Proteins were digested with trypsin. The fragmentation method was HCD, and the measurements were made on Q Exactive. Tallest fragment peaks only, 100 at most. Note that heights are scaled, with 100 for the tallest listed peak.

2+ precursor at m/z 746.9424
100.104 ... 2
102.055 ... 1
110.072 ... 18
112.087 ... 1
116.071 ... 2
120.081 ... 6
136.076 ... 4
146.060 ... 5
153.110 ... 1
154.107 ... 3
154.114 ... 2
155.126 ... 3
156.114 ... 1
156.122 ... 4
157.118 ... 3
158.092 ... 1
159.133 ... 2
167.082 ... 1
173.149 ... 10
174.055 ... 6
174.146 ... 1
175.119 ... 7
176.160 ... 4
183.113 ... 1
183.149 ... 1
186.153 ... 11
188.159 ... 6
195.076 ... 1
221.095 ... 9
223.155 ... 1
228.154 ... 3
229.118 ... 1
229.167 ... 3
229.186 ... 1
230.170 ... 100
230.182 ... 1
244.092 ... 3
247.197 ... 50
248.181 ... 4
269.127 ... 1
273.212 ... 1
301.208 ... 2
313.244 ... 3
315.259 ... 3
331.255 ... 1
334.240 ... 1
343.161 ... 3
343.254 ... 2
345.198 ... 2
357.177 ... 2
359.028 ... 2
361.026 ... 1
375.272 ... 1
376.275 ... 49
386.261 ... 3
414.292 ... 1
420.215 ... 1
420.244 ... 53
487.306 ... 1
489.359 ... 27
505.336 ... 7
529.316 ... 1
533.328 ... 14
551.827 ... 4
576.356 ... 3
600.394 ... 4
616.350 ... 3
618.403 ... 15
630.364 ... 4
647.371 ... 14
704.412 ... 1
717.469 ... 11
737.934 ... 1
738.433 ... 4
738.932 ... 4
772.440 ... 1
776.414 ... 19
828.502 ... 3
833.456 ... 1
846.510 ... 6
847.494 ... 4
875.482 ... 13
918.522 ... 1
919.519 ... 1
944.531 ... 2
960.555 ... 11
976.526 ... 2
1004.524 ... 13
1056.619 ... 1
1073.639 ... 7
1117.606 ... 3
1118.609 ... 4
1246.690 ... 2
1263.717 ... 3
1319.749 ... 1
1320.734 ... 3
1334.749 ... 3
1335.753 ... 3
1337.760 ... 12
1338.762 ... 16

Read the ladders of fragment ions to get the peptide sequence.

Given a precursor m/z of 746.9424 and a charge of 2+, the neutral mass equals 1491.870 Da.

y series read C-terminus first; origin at water plus a proton (19.018):
y1 376.275: +357.257 = K(+229.16)
y2 489.359: +113.084 = L/I
y3 618.403: +129.044 = E
y4 717.469: +99.066 = V
y5 846.510: +129.041 = E
y6 960.555: +114.045 = N
y7 1073.639: +113.084 = L/I
End of the y ladder to MH+: 419.24 = W(+3.99) with the terminal +229.16

In the b series, reading runs from the N-terminus and begins at a proton (1.007):
b1 420.244: +419.237 = W(+3.99) with the terminal +229.16
b2 533.328: +113.084 = L/I
b3 647.371: +114.043 = N
b4 776.414: +129.043 = E
b5 875.482: +99.068 = V
b6 1004.524: +129.042 = E
b7 1117.606: +113.082 = L/I
MH+ less water exceeds the last b ion by 357.26, corresponding to K(+229.16)

For the matched peptide, [TMT6plex]-W[Trp->Kynurenin]LNEVELK[TMT6plex], the calculated mass is 1491.870 Da. The masses do not tell L from I, so that choice is not read from the ladders.

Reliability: 90%
Fragment annotation: 102.055 -> imm E, 229.118 -> int(EV), 230.170 -> tag ion, 244.092 -> int(NE), 343.161 -> int(NEV), 357.177 -> int(LNE), 376.275 -> y1, 420.244 -> b1, 489.359 -> y2, 505.336 -> a2, 533.328 -> b2, 600.394 -> y3-H2O, 618.403 -> y3, 647.371 -> b3, 717.469 -> y4, 737.934 -> parent-H2O++, 738.433 -> parent-NH3++, 738.932 -> parent-NH3++ 13C, 776.414 -> b4, 828.502 -> y5-H2O, 846.510 -> y5, 875.482 -> b5, 960.555 -> y6, 976.526 -> a6, 1004.524 -> b6, 1056.619 -> y7-NH3, 1073.639 -> y7, 1117.606 -> b7, 1118.609 -> b7 13C